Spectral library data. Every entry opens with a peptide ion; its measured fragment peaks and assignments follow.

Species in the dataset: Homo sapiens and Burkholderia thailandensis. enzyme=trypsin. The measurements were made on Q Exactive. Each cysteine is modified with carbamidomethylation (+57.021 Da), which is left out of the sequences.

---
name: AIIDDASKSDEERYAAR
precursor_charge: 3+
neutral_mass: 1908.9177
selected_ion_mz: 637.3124
MZ: [110.072, 129.102, 136.076, 147.113, 157.134, 159.077, 173.128, 175.119, 183.113, 185.129, 199.180, 201.123, 229.116, 246.155, 253.191, 267.116, 288.203, 298.212, 302.098, 318.682, 344.145, 383.203, 413.238, 447.726, 453.213, 461.560, 480.256, 499.902, 532.258, 538.245, 548.755, 569.937, 570.605, 575.940, 579.793, 580.811, 588.799, 612.802, 613.634, 616.974, 621.042, 631.311, 656.319, 683.326, 691.836, 706.378, 740.350, 740.841, 749.350, 765.400, 776.852, 790.341, 797.861, 798.356, 806.864, 832.364, 834.388, 854.402, 854.900, 855.887, 863.407, 894.438, 919.947, 1079.467]
RelativeIntensity: [2, 10, 2, 1, 100, 2, 2, 43, 2, 47, 4, 5, 4, 2, 2, 2, 31, 3, 2, 3, 6, 12, 2, 14, 4, 3, 3, 8, 2, 15, 10, 3, 2, 39, 2, 2, 3, 10, 7, 2, 2, 2, 23, 3, 42, 2, 4, 6, 44, 2, 2, 2, 8, 11, 87, 3, 2, 8, 11, 2, 99, 3, 2, 2]
ion: [null, null, "immonium Y", null, "a2+", "AS internal", null, "y1+", null, "b2+", null, "ID-CO internal", "ID internal", "y2+", null, null, null, "b3+", "DDA internal", "y5++", "IDD internal", "y6++", "b4+", "y7++", null, null, "y4+", null, null, "y14+++", "y9++", null, null, "y15+++", null, null, null, "y10++", "y16+++", null, null, "parent-H2O+++", "y11++", "y12-NH3++", "y12++", null, "y13-H2O++", "y13-NH3++", "y13++", "y6+", null, null, "y14-H2O++", "y14-NH3++", "y14++", null, null, "y15-H2O++", "y15-NH3++", null, "y15++", "y7+", "y16++", "y9-NH3+"]
Posterior probability: 99%

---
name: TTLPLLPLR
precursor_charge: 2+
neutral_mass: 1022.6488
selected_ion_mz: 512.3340
MZ: [112.076, 119.049, 120.081, 129.102, 130.087, 136.076, 141.066, 157.097, 159.077, 169.097, 175.107, 175.119, 183.149, 185.092, 185.128, 187.145, 203.103, 211.144, 226.155, 238.118, 253.155, 254.150, 270.181, 298.176, 324.228, 325.224, 354.742, 368.229, 379.710, 385.256, 411.284, 481.313, 498.340, 590.326, 611.424, 661.364, 691.452, 708.477, 758.420, 821.561]
RelativeIntensity: [1, 5, 5, 1, 6, 2, 2, 3, 2, 1, 9, 4, 15, 32, 1, 1, 15, 17, 2, 2, 1, 2, 2, 16, 5, 1, 35, 6, 3, 17, 4, 2, 20, 2, 16, 2, 2, 100, 2, 11]
ion: [null, null, null, null, null, null, null, null, null, null, "a2+", "y1+", "LP-CO internal", "b2-H2O+", null, null, "b2+", "LP internal", null, null, null, null, null, "b3-H2O+", "LPL internal", null, "y6++", "y3-NH3+", null, "y3+", "y7++", "y4-NH3+", "y4+", null, "y5+", null, "y6-NH3+", "y6+", null, "y7+"]
Posterior probability: 99%

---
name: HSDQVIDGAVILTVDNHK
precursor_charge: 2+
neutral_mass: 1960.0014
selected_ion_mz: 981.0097
MZ: [110.072, 129.102, 147.113, 156.077, 197.104, 202.107, 225.098, 266.162, 284.172, 292.105, 322.114, 331.126, 340.124, 381.189, 398.215, 430.194, 468.182, 513.241, 539.258, 567.253, 612.309, 652.340, 680.336, 713.359, 795.362, 826.444, 869.458, 885.437, 893.942, 895.423, 905.409, 907.961, 908.460, 912.479, 916.969, 917.466, 918.930, 919.424, 923.424, 939.535, 962.994, 963.495, 972.000, 972.501, 992.555, 993.546, 1020.573, 1022.494, 1038.587, 1135.573, 1149.614, 1166.661, 1248.662, 1249.649, 1264.655, 1281.681, 1349.706, 1377.738, 1394.766, 1395.789, 1493.826, 1494.822, 1678.817, 1736.895]
RelativeIntensity: [73, 8, 7, 9, 6, 22, 53, 7, 16, 8, 12, 11, 25, 8, 33, 9, 32, 19, 18, 62, 11, 6, 44, 29, 48, 32, 7, 7, 8, 6, 7, 12, 15, 6, 11, 14, 6, 9, 23, 20, 8, 13, 67, 100, 18, 10, 6, 32, 14, 27, 8, 45, 13, 10, 6, 31, 6, 6, 34, 16, 7, 8, 7, 11]
ion: ["immonium H", "y1-H2O+", "y1+", null, "a2+", null, "b2+", "y2-H2O+", "y2+", null, "b3-H2O+", "SDQ internal", "b3+", "y3-NH3+", "y3+", "SDQV internal", "b4+", "y4+", "a5+", "b5+", "y5+", "a6+", "b6+", "y6+", "b7+", "y7+", null, null, null, "a9+", "b9-H2O+", "b17++", "b17++ M+1", "y17++", null, null, null, null, "b9+", "y8+", null, null, "parent-H2O++", "parent-NH3++", null, null, "y9-H2O+", "b10+", "y9+", "b11+", "y11-NH3+", "y11+", "b12+", null, "y12-NH3+", "y12+", "b13+", "y13-NH3+", "y13+", null, "y14+", "y14+ M+1", null, null]
Posterior probability: 99%

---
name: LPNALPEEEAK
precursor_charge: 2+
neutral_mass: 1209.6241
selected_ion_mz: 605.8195
MZ: [101.071, 102.055, 110.072, 115.087, 120.081, 129.102, 130.086, 136.076, 141.066, 143.118, 147.113, 158.093, 167.082, 171.113, 175.119, 183.150, 184.108, 186.087, 200.140, 201.124, 204.134, 205.065, 206.030, 210.025, 211.144, 212.021, 212.103, 218.150, 227.103, 283.140, 299.171, 325.188, 329.182, 347.192, 351.202, 351.668, 356.147, 361.197, 368.230, 379.196, 396.224, 476.232, 481.315, 485.189, 509.310, 540.266, 540.761, 549.279, 556.223, 573.281, 597.307, 684.320, 702.330, 732.361, 737.428, 815.419, 852.464, 886.453, 895.431, 896.423, 1000.497, 1011.455, 1097.550, 1098.537]
RelativeIntensity: [4, 3, 4, 3, 3, 14, 6, 8, 3, 4, 10, 4, 2, 4, 6, 20, 5, 6, 3, 3, 3, 4, 3, 8, 13, 3, 21, 16, 3, 32, 3, 5, 4, 4, 11, 3, 5, 8, 14, 4, 33, 6, 10, 8, 8, 3, 6, 69, 6, 5, 5, 3, 100, 4, 3, 23, 2, 21, 9, 6, 29, 2, 6, 5]
ion: [null, "immonium E", null, null, null, "y1-H2O+", "y1-NH3+", null, null, null, "y1+", "NA-CO internal", null, null, null, "a2+", "PN-CO internal", "NA internal", "y2-H2O+", "y2-NH3+", null, null, null, null, "b2+", null, "PN internal", "y2+", "PE internal", "PNA internal", "NAL internal", "b3+", "y3-H2O+", "y3+", null, "y6++", "PEE internal", null, "a4+", "b4-NH3+", "b4+", "y4+", "a5+", "PEEE internal", "b5+", "y10-H2O++", "y10-NH3++", "y10++", "PEEEA internal", null, "parent-NH3++", "y6-H2O+", "y6+", null, null, "y7+", null, "y8+", null, null, "y9+", null, "y10+", null]
Posterior probability: 99%

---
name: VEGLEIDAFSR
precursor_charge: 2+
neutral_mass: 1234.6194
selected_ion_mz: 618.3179
MZ: [101.071, 102.055, 112.087, 120.081, 129.102, 143.118, 147.112, 156.102, 158.092, 169.060, 171.113, 175.119, 183.113, 187.072, 187.144, 197.128, 199.180, 201.123, 215.139, 218.150, 229.118, 243.133, 245.125, 254.150, 262.151, 272.160, 282.145, 286.140, 297.181, 300.155, 340.151, 353.218, 358.161, 371.229, 383.193, 392.193, 399.223, 401.204, 409.219, 411.187, 413.240, 415.184, 429.198, 480.256, 483.246, 500.273, 510.258, 528.270, 542.287, 574.278, 595.283, 600.307, 690.357, 691.343, 708.367, 750.378, 819.400, 837.410, 950.494, 989.500, 990.500, 1007.516, 1118.547, 1136.559]
RelativeIntensity: [1, 9, 1, 3, 1, 13, 1, 1, 2, 1, 8, 8, 6, 7, 9, 2, 1, 71, 4, 1, 56, 7, 3, 4, 7, 3, 5, 49, 2, 10, 2, 2, 1, 15, 2, 2, 4, 1, 8, 8, 2, 1, 6, 35, 2, 3, 2, 4, 1, 1, 42, 1, 1, 1, 50, 1, 10, 66, 11, 2, 2, 100, 5, 13]
ion: [null, "immonium E", "immonium R-NH3", "immonium F", null, "GL-CO internal", null, null, "y1-NH3+", "EG-H2O internal", "GL internal", "y1+", null, "EG internal", null, null, null, "a2+", "LE-CO internal", null, "b2+", "LE internal", "y2-NH3+", null, "y2+", null, "EGL-H2O internal", "b3+", null, "EGL internal", "EID-H2O internal", null, "EID internal", "a4+", null, "y3-NH3+", "b4+", null, "y3+", null, "GLEI internal", null, "EGLE internal", "y4+", null, "a5+", "b5-H2O+", "b5+", null, null, "y5+", null, "y6-H2O+", "y6-NH3+", "y6+", null, "y7-H2O+", "y7+", "y8+", "y9-H2O+", null, "y9+", "y10-H2O+", "y10+"]
Posterior probability: 99%

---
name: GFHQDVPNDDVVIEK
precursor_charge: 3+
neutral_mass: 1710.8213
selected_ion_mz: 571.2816
MZ: [110.072, 120.081, 129.102, 130.086, 147.113, 157.134, 167.082, 184.108, 185.129, 211.144, 212.103, 240.135, 256.166, 258.145, 266.125, 276.155, 293.125, 314.171, 320.148, 324.145, 327.130, 327.203, 328.661, 330.129, 341.651, 342.155, 377.187, 381.152, 389.239, 391.188, 425.131, 429.197, 442.157, 444.173, 470.213, 480.220, 488.308, 506.255, 514.767, 524.195, 541.225, 550.204, 567.228, 568.219, 585.242, 587.381, 636.358, 639.291, 640.295, 656.314, 666.300, 667.286, 682.294, 684.310, 702.404, 716.368, 815.438, 817.432, 886.477, 914.450, 931.476, 957.510, 1011.503, 1028.528]
RelativeIntensity: [40, 7, 25, 15, 34, 19, 9, 7, 29, 8, 38, 8, 24, 32, 13, 37, 8, 7, 38, 17, 29, 18, 77, 11, 38, 40, 11, 22, 36, 10, 18, 13, 26, 9, 12, 9, 45, 22, 70, 9, 14, 7, 9, 8, 81, 24, 7, 10, 14, 30, 8, 12, 8, 100, 21, 59, 26, 36, 17, 12, 37, 17, 11, 24]
ion: ["immonium H", "immonium F", "y1-H2O+", "y1-NH3+", "y1+", null, null, "PN-CO internal", null, null, "PN internal", null, null, "y2-H2O+", "HQ internal", "y2+", "b5++", "DVV internal", null, "b3-H2O+", "PND internal", null, null, "DDV internal", null, "b3+", null, "HQD internal", "y3+", "b7++", null, "DDVV internal", "PNDD internal", "NDDV internal", "b4+", "HQDV internal", "y4+", "y9-NH3++", "y9++", null, "PNDDV internal", null, "b5-H2O+", "b5-NH3+", "b5+", "y5+", null, null, "PNDDVV internal", "a6+", "b6-H2O+", "b6-NH3+", null, "b6+", "y6+", null, null, "y7+", null, "y8-NH3+", "y8+", null, "y9-NH3+", "y9+"]
Posterior probability: 99%